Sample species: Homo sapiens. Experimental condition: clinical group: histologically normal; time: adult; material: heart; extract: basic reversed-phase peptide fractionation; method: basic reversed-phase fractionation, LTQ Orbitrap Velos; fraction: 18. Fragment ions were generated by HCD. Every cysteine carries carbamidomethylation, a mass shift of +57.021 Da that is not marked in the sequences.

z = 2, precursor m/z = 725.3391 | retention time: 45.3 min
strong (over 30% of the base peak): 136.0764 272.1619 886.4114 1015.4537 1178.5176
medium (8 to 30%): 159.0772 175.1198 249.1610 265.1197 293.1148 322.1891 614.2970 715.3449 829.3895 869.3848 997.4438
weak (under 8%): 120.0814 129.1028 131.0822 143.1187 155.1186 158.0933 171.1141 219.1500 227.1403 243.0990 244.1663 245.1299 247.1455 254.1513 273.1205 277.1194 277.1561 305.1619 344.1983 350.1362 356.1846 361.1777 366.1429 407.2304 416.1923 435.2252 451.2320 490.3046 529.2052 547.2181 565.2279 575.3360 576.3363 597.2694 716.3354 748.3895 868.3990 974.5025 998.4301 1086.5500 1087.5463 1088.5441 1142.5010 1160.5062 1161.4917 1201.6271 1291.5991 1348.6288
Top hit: TGLYEGNTYEFR - near certain, 99%
Chemical formula: C65H92N16O22 | Intensity explained: 89% | Cleavages seen: 11 of 11 | Source protein: Titin (TTN, Q8WZ42) | Residues: 18692-18703 | Stretches of unproven order: none
Matched peaks: y7 (886.4114) | y8 (1015.4537) | y9 (1178.5176) | imm(Y) (136.0764) | b3 (272.1619) | b2 (159.0772) | y2 (322.1891) | y8-H2O (997.4438) | y1 (175.1198) | int. LY-CO (249.1610) | y6 (829.3895) | y5 (715.3449) | int. YE (293.1148) | int. TY (265.1197) | y4 (614.2970) | y7-NH3 (869.3848) | y3 (451.2320) | y8-NH3 (998.4301) | imm(F) (120.0814) | b3-H2O (254.1513) | a2 (131.0822) | y2-NH3 (305.1619) | int. LY (277.1561) | int. GL-CO (143.1187) | y9-NH3 (1161.4917) | a4 (407.2304) | y10 (1291.5991) | y7-H2O (868.3990) | y9-H2O (1160.5062) | b4 (435.2252) | int. GNT (273.1205) | y1-NH3 (158.0933) | y11 (1348.6288) | int. YEG (350.1362) | a3 (244.1663) | precursor-H2O++ (716.3354) | y4-NH3 (597.2694) | int. EF (277.1194) | int. GL (171.1141)